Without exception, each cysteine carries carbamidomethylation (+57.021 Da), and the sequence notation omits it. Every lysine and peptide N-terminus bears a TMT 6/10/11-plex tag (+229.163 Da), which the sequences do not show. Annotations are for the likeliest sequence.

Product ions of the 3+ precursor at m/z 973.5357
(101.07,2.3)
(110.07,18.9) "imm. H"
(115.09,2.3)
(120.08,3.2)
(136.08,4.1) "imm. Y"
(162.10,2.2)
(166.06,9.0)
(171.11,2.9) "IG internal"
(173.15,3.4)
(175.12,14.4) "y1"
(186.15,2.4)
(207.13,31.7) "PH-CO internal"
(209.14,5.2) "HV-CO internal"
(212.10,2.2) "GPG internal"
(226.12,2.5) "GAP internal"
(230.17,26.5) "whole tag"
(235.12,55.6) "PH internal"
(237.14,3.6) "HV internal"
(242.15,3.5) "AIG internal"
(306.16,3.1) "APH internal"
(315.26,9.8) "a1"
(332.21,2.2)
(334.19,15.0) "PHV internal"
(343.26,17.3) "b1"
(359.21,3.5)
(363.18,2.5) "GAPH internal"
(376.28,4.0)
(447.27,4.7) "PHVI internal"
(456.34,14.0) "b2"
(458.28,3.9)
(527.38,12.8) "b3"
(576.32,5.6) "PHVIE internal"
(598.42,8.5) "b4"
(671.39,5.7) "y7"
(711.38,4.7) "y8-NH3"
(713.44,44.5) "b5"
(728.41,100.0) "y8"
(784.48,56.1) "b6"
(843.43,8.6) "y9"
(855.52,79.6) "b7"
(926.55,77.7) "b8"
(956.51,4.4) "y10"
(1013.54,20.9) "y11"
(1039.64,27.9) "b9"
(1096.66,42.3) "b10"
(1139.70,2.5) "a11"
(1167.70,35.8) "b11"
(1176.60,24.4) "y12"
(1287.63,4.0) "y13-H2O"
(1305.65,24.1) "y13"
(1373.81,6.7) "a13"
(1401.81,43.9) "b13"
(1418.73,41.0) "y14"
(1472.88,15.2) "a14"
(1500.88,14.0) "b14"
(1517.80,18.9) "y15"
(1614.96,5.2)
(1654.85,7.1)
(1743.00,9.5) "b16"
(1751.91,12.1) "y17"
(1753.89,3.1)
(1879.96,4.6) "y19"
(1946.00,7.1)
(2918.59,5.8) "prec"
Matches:
* LLAADAAAIGAPHVIEYGIDGPGAATVR [99%]
Molecular formula: C128[13C]4H213N34[15N]O39
Precursor error: -0.4 ppm
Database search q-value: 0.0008
Organism: Cupriavidus necator
Precursor neutral mass: 2917.585 Da

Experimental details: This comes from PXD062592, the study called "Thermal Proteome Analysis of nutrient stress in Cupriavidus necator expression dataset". Sample from Cupriavidus necator H16. Sample details: strain: H16; material: cells. The proteins were cleaved with trypsin. Acquisition instrument: Q Exactive. Peaks come from MaxQuant's processed lists, in which most multiply charged fragments are given as 1+.